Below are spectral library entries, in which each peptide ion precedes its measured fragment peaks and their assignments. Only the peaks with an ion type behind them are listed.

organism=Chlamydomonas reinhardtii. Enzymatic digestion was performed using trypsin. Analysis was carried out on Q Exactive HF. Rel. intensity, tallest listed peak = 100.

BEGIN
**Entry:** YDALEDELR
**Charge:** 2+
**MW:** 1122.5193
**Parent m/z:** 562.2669
#m/z	INTENSITY	assignment
136.076	13	Y immonium
175.119	11	y1
251.102	7	a2
258.125	13	y4-17^2+
279.097	19	b2
288.202	4	y2
350.133	8	b3
417.243	9	y3
532.276	17	y4
661.318	49	y5
774.401	51	y6
845.432	100	y7
960.468	65	y8
END
ID confidence: 0.99